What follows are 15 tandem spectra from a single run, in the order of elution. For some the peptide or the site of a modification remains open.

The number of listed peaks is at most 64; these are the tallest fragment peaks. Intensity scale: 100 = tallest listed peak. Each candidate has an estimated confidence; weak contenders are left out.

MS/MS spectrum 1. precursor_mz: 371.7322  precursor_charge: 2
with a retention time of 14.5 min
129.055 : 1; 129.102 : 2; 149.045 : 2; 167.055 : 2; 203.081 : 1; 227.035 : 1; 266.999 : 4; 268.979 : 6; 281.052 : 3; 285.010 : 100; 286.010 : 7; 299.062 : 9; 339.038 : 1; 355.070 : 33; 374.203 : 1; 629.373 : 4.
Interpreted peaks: nothing assigned
Top hit: no confident match

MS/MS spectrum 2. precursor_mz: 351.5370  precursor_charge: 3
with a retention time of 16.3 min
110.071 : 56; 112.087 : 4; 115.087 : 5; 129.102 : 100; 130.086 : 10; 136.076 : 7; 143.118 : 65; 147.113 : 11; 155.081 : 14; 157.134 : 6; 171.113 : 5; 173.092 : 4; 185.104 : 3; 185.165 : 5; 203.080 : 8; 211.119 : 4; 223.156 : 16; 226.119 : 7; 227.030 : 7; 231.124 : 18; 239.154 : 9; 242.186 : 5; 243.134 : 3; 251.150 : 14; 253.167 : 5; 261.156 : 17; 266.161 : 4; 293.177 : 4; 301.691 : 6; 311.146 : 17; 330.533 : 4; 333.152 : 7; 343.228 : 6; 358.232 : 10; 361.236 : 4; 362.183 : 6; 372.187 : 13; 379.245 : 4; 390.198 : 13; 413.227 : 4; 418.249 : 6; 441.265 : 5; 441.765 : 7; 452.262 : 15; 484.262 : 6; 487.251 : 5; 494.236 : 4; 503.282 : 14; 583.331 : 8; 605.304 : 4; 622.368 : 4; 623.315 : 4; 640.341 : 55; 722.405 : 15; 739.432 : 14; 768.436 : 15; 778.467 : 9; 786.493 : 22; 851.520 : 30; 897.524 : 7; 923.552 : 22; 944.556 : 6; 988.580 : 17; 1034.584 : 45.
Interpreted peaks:
- y3 +RTH, 413.227
- y4 +A, 484.262
- y5 +V, 583.331
- y6 +R, 739.432
- y8 +AL, 923.552
- b8, 897.524
- y6-NH3, 722.405
- y7-NH3²⁺, 418.249
- b4-H2O, 452.262
- b6-H2O, 622.368
- b7-H2O, 778.467
- a2, 173.092
- immonium H, 110.071
- immonium R-NH3, 112.087
Top hit: EALRVARTH
Conf.: 0.99
Competing matches: none
Modified residues: none
Calculated monoisotopic mass: 1051.5887 Da
Precursor mass error: +0.5 ppm
Probably mixed in: AVLKHIENK [z=3] - y1 147.113, b2 171.113, y2 261.156, y3 390.198, y4 503.282, y5 640.341, y6 768.436

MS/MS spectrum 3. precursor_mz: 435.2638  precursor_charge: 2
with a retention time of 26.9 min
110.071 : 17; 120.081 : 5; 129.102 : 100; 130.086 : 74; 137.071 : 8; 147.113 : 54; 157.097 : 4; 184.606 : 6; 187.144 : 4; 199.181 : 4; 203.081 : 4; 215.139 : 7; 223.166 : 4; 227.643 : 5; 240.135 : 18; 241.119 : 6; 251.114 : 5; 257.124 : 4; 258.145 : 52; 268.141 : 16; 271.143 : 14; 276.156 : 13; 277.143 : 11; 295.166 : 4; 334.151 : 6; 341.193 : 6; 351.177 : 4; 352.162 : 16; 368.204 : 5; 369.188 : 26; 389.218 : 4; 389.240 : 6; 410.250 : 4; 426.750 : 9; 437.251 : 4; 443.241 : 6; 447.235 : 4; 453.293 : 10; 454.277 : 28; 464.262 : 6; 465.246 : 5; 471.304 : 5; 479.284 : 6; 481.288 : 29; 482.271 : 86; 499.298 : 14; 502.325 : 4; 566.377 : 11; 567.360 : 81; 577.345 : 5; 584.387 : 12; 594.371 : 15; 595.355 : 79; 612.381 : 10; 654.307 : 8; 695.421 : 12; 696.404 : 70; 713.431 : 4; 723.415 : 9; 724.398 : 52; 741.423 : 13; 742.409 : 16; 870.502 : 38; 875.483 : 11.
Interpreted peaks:
- y1 +K, 147.113
- y2 +E, 276.156
- y3 +I, 389.240
- y4 +I, 502.325
- b3 +RNP, 368.204
- b4 +I, 481.288
- b5 +I, 594.371
- b6 +E, 723.415
- y1-H2O, 129.102
- y1-NH3, 130.086
- y2-H2O, 258.145
- b3-NH3, 351.177
- b4-NH3, 464.262
- b5-NH3, 577.345
- a4, 453.293
- a5, 566.377
- a6, 695.421
- prec-NH3²⁺, 426.750
Top hit: RNPIIEK
Conf.: 0.90
Competing matches: none
Modified residues: none
Calculated monoisotopic mass: 868.5131 Da
Precursor mass error: -0.0 ppm

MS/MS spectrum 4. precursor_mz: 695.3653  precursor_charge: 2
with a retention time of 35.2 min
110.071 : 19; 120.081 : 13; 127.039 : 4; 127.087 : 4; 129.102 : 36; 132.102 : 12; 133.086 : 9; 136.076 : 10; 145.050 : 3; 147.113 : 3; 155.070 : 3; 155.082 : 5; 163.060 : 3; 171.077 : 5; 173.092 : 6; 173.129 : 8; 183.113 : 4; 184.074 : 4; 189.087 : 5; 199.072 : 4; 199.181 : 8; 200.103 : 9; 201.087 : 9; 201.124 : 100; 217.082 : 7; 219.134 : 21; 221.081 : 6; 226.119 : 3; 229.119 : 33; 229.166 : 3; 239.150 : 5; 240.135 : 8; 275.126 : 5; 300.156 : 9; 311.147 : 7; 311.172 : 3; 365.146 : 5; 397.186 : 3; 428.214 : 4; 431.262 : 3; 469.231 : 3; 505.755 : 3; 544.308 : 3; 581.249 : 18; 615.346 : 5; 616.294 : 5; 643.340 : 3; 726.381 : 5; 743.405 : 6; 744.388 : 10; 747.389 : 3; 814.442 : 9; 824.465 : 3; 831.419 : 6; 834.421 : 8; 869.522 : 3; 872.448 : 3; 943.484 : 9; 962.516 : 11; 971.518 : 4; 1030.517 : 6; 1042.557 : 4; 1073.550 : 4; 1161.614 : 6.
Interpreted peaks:
- y1 +L, 132.102
- y2 +S, 219.134
- y7, 747.389
- y8 +S, 834.421
- y9 +K, 962.516
- y11 +AQ, 1161.614
- b2 +DI, 229.119
- b3 +A, 300.156
- b4 +Q, 428.214
- b6 +KS, 643.340
- b9 +KAE, 971.518
- b10 +A, 1042.557
- y10-NH3, 1073.550
- b8-H2O, 824.465
- a2, 201.124
- a6, 615.346
- int. AE-CO, 173.092
- int. ES-CO, 189.087
- int. ES-H2O, 199.072
- int. AQ, 200.103
- int. AE, 201.087
- int. ES, 217.082
Top hit: DIAQKSKAEAESL
Conf.: 0.99
Competing matches: none
Modified residues: none
Calculated monoisotopic mass: 1388.7147 Da
Precursor mass error: +1.0 ppm

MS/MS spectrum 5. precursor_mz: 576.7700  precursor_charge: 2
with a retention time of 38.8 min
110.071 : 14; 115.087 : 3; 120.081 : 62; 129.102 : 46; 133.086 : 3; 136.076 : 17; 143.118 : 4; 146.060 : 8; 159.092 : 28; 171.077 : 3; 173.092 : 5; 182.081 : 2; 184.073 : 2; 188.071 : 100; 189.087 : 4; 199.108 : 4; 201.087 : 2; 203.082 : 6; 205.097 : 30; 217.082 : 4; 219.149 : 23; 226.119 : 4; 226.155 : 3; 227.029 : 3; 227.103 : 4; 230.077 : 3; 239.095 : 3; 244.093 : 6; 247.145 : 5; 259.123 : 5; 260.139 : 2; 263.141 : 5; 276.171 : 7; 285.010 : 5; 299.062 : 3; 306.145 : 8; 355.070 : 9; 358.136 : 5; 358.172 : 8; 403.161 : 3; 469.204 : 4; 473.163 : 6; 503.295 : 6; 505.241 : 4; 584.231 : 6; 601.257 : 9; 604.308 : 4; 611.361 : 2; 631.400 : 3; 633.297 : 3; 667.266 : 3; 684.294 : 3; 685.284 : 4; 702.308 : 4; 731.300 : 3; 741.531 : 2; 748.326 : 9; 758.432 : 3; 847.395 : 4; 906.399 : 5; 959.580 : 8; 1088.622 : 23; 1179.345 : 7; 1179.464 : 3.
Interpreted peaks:
- y1 +W, 205.097
- y2 +T, 306.145
- y7, 906.399
- b2 +VF, 247.145
- b5 +KND, 604.308
- b7 +QD, 847.395
- y3-H2O, 403.161
- b6-NH3²⁺, 358.172
- a2, 219.149
- int. NDQ, 358.136
- int. NDQD, 473.163
- int. FKND, 505.241
- immonium F, 120.081
- immonium W, 159.092
Top hit: VFKNDQDTW
Conf.: 0.80
Competing matches: none

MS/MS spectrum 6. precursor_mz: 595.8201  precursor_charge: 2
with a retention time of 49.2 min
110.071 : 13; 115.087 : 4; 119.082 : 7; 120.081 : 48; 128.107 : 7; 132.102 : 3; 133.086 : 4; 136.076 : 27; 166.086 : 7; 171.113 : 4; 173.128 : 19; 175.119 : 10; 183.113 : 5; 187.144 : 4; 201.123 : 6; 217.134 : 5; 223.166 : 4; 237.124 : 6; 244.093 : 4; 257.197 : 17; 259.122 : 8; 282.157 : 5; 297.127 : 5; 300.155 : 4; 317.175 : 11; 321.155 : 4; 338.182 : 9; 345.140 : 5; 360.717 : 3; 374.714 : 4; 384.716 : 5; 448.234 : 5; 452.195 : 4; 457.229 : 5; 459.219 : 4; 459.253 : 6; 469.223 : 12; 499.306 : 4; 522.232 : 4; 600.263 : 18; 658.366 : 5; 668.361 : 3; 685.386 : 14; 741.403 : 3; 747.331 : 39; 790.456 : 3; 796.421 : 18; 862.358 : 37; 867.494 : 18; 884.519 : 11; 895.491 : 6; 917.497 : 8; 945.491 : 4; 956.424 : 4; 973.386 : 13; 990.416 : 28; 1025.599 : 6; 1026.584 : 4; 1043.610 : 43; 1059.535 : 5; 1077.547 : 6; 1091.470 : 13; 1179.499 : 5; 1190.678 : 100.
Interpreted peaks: nothing assigned
Top hit: unidentified
Part of the spectrum fits: VTQDFMMYR [z=2] - y1 175.119, b2 201.123, y2 338.182, y3 469.223, y4 600.263, y5 747.331, y6 862.358, y7 990.416, y8 1091.470

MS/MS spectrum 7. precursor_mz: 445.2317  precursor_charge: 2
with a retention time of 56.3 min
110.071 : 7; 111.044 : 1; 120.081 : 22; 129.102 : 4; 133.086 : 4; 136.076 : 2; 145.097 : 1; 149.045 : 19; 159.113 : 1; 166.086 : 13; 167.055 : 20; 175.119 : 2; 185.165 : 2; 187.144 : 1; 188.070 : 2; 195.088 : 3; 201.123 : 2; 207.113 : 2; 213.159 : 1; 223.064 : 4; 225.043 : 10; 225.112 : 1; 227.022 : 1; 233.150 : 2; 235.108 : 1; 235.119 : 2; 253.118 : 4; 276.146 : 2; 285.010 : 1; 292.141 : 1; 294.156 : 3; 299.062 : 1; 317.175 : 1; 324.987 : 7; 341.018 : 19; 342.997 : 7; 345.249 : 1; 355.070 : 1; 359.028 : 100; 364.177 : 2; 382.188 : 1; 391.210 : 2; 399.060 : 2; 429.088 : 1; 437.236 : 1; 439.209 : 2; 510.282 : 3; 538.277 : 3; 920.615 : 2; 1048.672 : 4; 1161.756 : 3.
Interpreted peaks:
- y1 +F, 166.086
- y2 +S, 253.118
- b3 +FPH, 382.188
- b4 +G, 439.209
- b5 +V, 538.277
- y2-H2O, 235.108
- b3-H2O, 364.177
- a5, 510.282
- immonium H, 110.071
- immonium F, 120.081
Top hit: FPHGVVSF
Conf.: 0.90
Competing matches: none
Modified residues: none
Calculated monoisotopic mass: 888.4494 Da
Precursor mass error: -0.6 ppm

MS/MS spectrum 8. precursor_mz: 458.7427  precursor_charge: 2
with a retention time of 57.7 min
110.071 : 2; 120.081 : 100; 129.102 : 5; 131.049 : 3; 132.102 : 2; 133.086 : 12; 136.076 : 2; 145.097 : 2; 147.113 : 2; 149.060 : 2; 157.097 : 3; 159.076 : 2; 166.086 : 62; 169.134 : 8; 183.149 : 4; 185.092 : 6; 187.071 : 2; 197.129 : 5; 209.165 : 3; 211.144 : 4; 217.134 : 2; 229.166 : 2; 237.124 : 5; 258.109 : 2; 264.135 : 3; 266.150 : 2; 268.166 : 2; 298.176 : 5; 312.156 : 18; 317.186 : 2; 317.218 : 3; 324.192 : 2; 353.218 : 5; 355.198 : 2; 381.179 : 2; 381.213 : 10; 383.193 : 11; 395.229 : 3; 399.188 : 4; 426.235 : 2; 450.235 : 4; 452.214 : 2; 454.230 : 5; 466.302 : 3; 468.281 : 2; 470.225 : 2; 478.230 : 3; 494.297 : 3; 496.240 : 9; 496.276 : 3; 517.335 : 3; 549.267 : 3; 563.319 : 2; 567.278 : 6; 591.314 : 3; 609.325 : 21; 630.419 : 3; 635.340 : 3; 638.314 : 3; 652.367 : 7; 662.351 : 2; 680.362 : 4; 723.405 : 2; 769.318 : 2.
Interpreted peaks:
- y1 +F, 166.086
- y2 +A, 237.124
- b2 +LP, 211.144
- b3 +S, 298.176
- b4 +P, 395.229
- b5 +V, 494.297
- b6 +D, 609.325
- b7 +A, 680.362
- b6-H2O, 591.314
- b7-H2O, 662.351
- a2, 183.149
- a5, 466.302
- a7, 652.367
- int. PS-CO, 157.097
- int. DA-CO, 159.076
- int. PV-CO, 169.134
- int. PS, 185.092
- int. DA, 187.071
- int. PV, 197.129
- int. DAA, 258.109
- int. PVD, 312.156
- int. PSPV, 381.213
- int. PVDA, 383.193
- int. SPVD, 399.188
- int. PVDAA, 454.230
- int. PSPVD, 496.240
- int. PSPVDA, 567.278
- immonium F, 120.081
Top hit: LPSPVDAAF
Conf.: 0.98
Competing matches: none
Modified residues: none
Calculated monoisotopic mass: 915.4702 Da
Precursor mass error: +0.7 ppm

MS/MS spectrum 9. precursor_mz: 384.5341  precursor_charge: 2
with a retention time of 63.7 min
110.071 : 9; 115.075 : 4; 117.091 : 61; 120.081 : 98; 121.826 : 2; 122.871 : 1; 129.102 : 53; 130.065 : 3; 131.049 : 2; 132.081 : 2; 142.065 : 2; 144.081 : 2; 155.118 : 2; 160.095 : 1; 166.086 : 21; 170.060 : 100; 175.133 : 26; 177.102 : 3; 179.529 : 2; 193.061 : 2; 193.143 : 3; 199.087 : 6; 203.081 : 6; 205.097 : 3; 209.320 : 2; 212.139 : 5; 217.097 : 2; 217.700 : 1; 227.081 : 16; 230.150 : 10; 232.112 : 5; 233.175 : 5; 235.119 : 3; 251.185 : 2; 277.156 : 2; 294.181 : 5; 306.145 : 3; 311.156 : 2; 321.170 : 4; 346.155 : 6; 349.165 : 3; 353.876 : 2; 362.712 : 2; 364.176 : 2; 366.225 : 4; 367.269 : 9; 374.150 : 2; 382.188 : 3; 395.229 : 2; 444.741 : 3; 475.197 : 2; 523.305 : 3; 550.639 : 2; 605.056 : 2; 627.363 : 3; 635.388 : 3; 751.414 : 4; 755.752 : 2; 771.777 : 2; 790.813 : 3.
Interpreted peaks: nothing assigned
Top hit: no peptide assigned

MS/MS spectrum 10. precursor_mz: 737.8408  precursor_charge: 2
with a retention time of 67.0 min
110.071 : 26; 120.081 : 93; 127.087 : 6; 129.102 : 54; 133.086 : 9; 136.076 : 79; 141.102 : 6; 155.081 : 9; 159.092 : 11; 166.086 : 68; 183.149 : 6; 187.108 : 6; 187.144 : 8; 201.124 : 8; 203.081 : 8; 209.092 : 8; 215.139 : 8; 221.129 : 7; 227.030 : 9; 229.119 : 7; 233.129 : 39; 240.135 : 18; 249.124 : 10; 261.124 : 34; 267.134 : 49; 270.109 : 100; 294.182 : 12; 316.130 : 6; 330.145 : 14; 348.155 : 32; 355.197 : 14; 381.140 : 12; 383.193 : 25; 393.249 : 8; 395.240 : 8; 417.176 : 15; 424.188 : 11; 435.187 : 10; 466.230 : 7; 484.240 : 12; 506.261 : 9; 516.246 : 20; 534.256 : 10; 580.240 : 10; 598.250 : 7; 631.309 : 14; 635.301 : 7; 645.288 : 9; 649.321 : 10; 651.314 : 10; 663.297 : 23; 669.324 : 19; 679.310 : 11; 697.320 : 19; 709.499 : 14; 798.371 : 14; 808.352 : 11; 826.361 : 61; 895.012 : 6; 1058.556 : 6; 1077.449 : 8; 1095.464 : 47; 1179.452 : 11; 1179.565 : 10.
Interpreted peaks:
- y1 +F, 166.086
- y2 +T, 267.134
- y6, 649.321
- b2 +YP, 261.124
- b3 +Y, 424.188
- b5 +SS, 598.250
- b6 +V, 697.320
- b7 +E, 826.361
- b10 +PGD, 1095.464
- y2-H2O, 249.124
- y5-H2O, 534.256
- y6-H2O, 631.309
- b5-H2O, 580.240
- b6-H2O, 679.310
- b7-H2O, 808.352
- b10-H2O, 1077.449
- a2, 233.129
- a6, 669.324
- a7, 798.371
- int. PG-CO, 127.087
- int. PG, 155.081
- int. SV, 187.108
- int. LT-CO, 187.144
- int. VE-CO, 201.124
- int. LT, 215.139
- int. VE, 229.119
- int. PGD, 270.109
- int. PYS-H2O, 330.145
- int. PYS, 348.155
- int. VEPG, 383.193
- int. PYSS, 435.187
- int. PGDLT, 484.240
- int. PYSSVE, 663.297
- immonium F, 120.081
- immonium Y, 136.076
Top hit: YPYSSVEPGDLTF
Conf.: 0.99
Competing matches: none
Modified residues: none
Calculated monoisotopic mass: 1473.6664 Da
Precursor mass error: +0.5 ppm

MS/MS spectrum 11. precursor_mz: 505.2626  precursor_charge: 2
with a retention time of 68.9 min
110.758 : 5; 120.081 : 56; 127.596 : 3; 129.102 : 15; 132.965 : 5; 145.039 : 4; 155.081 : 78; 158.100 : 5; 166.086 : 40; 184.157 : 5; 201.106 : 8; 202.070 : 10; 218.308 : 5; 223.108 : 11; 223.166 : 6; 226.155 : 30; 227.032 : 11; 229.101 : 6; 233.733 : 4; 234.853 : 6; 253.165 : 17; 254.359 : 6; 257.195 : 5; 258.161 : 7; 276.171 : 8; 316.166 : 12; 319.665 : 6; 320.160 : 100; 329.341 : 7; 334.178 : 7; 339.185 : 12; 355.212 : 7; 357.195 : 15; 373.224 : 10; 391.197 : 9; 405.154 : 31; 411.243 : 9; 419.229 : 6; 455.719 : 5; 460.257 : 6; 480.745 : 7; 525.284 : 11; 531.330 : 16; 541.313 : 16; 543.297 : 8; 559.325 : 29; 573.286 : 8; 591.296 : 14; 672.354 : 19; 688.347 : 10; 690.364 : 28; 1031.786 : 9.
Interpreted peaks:
- y1 +F, 166.086
- y2 +G, 223.108
- y3 +P, 320.160
- y4 +V, 419.229
- b2 +MP, 229.101
- b3 +K, 357.195
- b5 +FS, 591.296
- b6 +V, 690.364
- b3-H2O, 339.185
- b5-H2O, 573.286
- b6-H2O, 672.354
- a2, 201.106
- int. PG, 155.081
- int. PK, 226.155
- int. KF, 276.171
- int. FSV-H2O, 316.166
- int. FSV, 334.178
- int. PKF, 373.224
- int. PKFS, 460.257
- int. PKFSV, 559.325
- immonium F, 120.081
Top hit: MPKFSVPGF
Conf.: 0.98
Competing matches: none
Modified residues: none
Calculated monoisotopic mass: 1008.5103 Da
Precursor mass error: +0.4 ppm

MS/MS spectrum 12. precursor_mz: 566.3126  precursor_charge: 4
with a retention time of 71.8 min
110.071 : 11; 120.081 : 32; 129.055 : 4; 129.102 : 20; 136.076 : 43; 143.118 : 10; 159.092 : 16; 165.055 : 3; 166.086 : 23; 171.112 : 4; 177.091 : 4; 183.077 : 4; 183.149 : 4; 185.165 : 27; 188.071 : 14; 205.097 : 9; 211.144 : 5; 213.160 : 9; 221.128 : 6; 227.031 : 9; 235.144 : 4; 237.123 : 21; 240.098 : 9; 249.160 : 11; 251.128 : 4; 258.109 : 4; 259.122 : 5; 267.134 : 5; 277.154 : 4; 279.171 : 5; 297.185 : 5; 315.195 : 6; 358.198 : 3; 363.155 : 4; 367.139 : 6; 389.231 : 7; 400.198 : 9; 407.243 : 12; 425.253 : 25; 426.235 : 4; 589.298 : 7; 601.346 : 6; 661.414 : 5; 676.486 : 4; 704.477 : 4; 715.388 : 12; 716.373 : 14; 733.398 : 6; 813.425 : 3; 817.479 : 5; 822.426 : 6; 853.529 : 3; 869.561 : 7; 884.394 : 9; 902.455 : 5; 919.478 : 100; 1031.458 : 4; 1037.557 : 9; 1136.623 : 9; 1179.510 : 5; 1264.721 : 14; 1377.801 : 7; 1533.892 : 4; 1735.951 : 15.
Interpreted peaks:
- y5, 661.414
- y8 +FND, 1037.557
- y9 +V, 1136.623
- y10 +K, 1264.721
- y11 +I, 1377.801
- y13 +GV, 1533.892
- y15 +SD, 1735.951
- b3 +(+42.01)-ASG, 258.109
- y1-H2O, 129.102
- b2-H2O, 183.077
- b3-H2O, 240.098
- immonium F, 120.081
Top hit: (+42.01)-ASGVAVSDGVIKVFNDMKVRK
Conf.: 0.90
Competing matches: none
Modified residues: acetylation on the N-terminus
Calculated monoisotopic mass: 2261.2202 Da
Precursor mass error: +0.5 ppm

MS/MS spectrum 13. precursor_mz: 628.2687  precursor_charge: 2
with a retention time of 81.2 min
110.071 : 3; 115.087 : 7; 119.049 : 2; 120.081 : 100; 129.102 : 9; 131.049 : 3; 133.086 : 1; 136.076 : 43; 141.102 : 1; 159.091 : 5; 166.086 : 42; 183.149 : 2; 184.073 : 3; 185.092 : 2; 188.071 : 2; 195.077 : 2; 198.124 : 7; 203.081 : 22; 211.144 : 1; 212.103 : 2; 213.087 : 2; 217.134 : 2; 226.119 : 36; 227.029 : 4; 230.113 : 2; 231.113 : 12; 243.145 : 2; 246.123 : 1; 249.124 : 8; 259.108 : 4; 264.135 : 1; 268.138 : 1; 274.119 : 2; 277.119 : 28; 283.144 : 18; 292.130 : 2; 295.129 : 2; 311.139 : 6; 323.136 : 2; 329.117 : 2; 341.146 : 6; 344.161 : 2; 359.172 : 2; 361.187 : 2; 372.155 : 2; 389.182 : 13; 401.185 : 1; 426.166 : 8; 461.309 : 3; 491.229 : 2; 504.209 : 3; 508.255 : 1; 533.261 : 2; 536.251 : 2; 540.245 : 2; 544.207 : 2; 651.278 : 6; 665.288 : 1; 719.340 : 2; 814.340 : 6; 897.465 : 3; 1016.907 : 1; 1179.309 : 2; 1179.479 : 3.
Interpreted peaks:
- y1 +F, 166.086
- y2 +E, 295.129
- b2 +YF, 311.139
- b3 +D, 426.166
- b5 +PQ, 651.278
- b6 +Y, 814.340
- y2-H2O, 277.119
- a2, 283.144
- int. DP-CO, 185.092
- int. PQ-CO, 198.124
- int. DP, 213.087
- int. PQ, 226.119
- int. QY-CO, 264.135
- int. QY, 292.130
- int. DPQ, 341.146
- int. PQY, 389.182
- int. DPQY, 504.209
- int. PQYF, 536.251
- immonium F, 120.081
- immonium Y, 136.076
Top hit: YFDPQYFEF
Conf.: 0.95
Competing matches: none
Modified residues: none
Calculated monoisotopic mass: 1254.5233 Da
Precursor mass error: -0.4 ppm

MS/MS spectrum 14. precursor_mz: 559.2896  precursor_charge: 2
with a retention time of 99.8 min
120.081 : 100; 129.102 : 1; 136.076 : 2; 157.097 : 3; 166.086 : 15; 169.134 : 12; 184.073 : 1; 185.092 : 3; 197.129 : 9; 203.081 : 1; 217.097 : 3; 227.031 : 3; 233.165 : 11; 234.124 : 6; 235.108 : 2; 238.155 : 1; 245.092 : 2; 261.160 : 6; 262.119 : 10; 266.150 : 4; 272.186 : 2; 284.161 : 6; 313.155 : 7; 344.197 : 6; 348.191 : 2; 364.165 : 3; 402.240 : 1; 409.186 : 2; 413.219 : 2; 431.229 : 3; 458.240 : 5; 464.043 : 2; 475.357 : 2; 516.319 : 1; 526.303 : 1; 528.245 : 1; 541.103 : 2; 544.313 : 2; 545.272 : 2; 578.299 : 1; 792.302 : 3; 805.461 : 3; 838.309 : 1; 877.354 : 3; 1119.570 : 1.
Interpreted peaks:
- y1 +F, 166.086
- y2 +F, 313.155
- b2 +IF, 261.160
- b3 +S, 348.191
- b5 +PV, 544.313
- y3-H2O, 409.186
- b5-H2O, 526.303
- a2, 233.165
- a5, 516.319
- int. SP-CO, 157.097
- int. PV-CO, 169.134
- int. SP, 185.092
- int. PV, 197.129
- int. FS-H2O, 217.097
- int. FN-CO, 234.124
- int. FS, 235.108
- int. FN, 262.119
- int. SPV-H2O, 266.150
- int. SPV, 284.161
- int. PVF, 344.197
- int. FSPV, 431.229
- int. PVFN, 458.240
- immonium F, 120.081
Top hit: IFSPVFNFF
Conf.: 0.85
Competing matches: none
Modified residues: none
Calculated monoisotopic mass: 1116.5644 Da
Precursor mass error: +0.2 ppm

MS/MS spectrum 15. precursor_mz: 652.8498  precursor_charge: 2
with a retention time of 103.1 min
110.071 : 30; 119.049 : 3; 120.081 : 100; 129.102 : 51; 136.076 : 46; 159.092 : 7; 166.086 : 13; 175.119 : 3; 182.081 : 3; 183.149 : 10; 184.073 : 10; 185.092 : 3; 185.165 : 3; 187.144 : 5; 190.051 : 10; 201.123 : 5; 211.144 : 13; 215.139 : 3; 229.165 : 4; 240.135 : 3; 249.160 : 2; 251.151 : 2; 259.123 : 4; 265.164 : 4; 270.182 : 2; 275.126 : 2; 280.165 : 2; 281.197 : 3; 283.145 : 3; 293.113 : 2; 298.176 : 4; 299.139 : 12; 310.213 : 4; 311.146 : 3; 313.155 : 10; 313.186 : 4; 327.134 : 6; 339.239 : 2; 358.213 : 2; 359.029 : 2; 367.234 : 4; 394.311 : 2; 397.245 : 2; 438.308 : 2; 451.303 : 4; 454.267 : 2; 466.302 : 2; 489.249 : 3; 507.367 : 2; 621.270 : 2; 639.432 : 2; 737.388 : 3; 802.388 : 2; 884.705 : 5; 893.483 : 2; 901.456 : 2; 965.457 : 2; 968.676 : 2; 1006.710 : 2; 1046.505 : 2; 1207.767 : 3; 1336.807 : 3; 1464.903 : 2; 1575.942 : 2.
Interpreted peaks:
- y1 +F, 166.086
- y2 +F, 313.155
- b2 +YY, 327.134
- b6, 737.388
- b8 +VG, 893.483
- a2, 299.139
- int. PL-CO, 183.149
- int. SP, 185.092
- int. IS, 201.123
- int. PL, 211.144
- int. LVG, 270.182
- int. ISP-H2O, 280.165
- int. ISP, 298.176
- int. PLV, 310.213
- int. PLVG, 367.234
- int. SPLV, 397.245
- int. PLVGV, 466.302
- immonium F, 120.081
- immonium Y, 136.076
Top hit: YYISPLVGVFF
Conf.: 0.70
Competing matches: none

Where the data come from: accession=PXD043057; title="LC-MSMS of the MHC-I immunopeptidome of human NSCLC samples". Sample source (organism): Homo sapiens. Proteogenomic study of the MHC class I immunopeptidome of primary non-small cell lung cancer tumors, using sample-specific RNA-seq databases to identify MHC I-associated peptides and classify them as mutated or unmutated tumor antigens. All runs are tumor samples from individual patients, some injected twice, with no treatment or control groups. Conditions of this sample: material: lung tumor tissue; clinical group: non-small cell lung carcinoma; extract: MHC class I immunoprecipitation (W6/32), eluted peptides. These are peptides measured without any protease digest. The experiment used orbitrap as its mass spectrometer.